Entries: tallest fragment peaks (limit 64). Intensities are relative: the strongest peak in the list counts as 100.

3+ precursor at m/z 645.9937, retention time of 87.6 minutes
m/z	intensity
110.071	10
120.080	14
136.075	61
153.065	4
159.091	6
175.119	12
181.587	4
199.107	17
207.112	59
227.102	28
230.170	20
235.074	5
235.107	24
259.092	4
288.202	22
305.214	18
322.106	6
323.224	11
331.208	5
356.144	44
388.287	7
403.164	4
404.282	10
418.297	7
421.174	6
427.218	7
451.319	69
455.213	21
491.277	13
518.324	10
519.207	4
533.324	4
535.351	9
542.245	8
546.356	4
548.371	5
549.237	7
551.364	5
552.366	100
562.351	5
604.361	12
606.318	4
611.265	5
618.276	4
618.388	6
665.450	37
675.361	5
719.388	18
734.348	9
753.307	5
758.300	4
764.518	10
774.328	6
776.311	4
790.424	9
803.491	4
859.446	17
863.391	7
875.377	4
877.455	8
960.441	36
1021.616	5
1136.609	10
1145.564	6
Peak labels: y(1) 175.119 | y(2) 288.202 | intact tag 305.214 | b(2) 491.277 | b(3) 604.361 | b(4) 719.388 | y(6) 734.348 | b(5) 790.424 | b(6)-H2O 859.446 | y(7) 863.391 | b(6) 877.455 | y(8) 960.441
Sequences that fit:
#1 [TMTpro]-GEIDASVPEMEADLR 0.99
Formula: C75[13C]7H135N19[15N]2O30S; Calculated mass: 1934.9580 Da; Explained intensity: 20%; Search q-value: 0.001; Protein match: AHNAK nucleoprotein (Ahnak, E9Q616); Protein's organism: Mus musculus; Neutral mass: 1934.959 Da; Stretches of unproven order: G1-E2, M10-D13

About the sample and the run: Derived from Mus musculus. Recorded for this sample: material: chondrocytes; extract: total protein (unenriched); fraction: 09. The protein sample was treated with trypsin for digestion. The mass spectrometer used for acquisition was Orbitrap Fusion Lumos.